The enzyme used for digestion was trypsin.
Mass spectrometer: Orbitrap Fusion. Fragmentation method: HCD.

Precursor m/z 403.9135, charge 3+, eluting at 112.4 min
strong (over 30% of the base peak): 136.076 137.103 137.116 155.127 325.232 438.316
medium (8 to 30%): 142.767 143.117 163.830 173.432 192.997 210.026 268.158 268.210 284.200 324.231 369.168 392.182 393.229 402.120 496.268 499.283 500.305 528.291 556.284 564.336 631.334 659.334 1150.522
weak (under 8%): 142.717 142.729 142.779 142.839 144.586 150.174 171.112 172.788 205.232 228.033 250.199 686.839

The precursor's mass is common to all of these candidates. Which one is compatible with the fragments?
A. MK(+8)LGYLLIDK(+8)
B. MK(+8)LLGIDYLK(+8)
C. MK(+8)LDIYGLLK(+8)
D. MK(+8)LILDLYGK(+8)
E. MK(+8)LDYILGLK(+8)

Answer: E
Looking at matched b and y ions, we get 2 for A, 3 for B, 5 for C, 2 for D and 7 for E.

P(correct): 0.99
Fragment assignments:
155.13	y1
268.21	y2
325.23	y3
438.32	y4
268.16	b2
496.27	b4
659.33	b5
137.12	y1-H2O
250.20	y2-H2O
631.33	a5
143.12	int LG-CO
171.11	int LG
392.18	int LDY
528.29	int K(+8)LDY
136.08	Y immonium